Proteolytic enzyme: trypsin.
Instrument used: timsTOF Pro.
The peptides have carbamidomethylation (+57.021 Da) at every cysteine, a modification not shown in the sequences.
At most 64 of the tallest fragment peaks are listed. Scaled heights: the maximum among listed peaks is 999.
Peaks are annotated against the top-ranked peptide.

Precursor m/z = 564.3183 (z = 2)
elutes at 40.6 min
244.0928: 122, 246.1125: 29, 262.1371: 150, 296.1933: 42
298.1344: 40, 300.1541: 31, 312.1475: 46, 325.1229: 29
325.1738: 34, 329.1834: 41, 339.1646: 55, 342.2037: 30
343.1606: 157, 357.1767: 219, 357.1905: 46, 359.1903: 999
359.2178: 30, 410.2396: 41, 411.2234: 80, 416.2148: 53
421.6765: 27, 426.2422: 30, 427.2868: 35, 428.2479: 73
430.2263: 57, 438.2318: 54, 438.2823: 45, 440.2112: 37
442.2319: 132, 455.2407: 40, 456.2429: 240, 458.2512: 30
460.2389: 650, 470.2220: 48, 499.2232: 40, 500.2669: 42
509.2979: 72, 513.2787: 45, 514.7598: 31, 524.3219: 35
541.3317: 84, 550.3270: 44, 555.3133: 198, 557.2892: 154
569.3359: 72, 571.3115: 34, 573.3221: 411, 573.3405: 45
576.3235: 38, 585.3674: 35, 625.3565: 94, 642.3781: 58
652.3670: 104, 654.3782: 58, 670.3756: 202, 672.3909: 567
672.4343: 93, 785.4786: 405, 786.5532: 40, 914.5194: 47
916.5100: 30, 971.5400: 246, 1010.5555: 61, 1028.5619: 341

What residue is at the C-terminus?
K, that is, lysine.

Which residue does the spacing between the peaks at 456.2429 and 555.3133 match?
The gap is 99.0704, which matches valine (V), residue mass 99.0684.

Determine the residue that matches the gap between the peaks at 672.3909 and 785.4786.
The gap amounts to 113.0877; the matching residue is leucine or isoleucine (L/I) at residue mass 113.0841.

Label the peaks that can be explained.
262.1371 y2 +DK
359.1903 y3 +P
460.2389 y4 +T
573.3221 y5 +L
672.3909 y6 +V
785.4786 y7 +L
914.5194 y8 +E
971.5400 y9 +G
1028.5619 y10 +G
343.1606 b4
456.2429 b5 +L
555.3133 b6 +V
442.2319 y4-H2O
654.3782 y6-H2O
1010.5555 y10-H2O
438.2318 b5-H2O
428.2479 a5
244.0928 internal-GGE
300.1541 internal-GEL
342.2037 internal-ELV
357.1767 internal-GGEL

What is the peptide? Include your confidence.
VGGELVLTPDK (confidence 0.99)

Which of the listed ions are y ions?
y2, y3, y4, y5, y6, y7, y8, y9 and y10.

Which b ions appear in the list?
b4, b5 and b6.

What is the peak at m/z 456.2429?
The ion observed at m/z 456.2429 is b5. It represents the first 5 residues (VGGEL), charge 1+.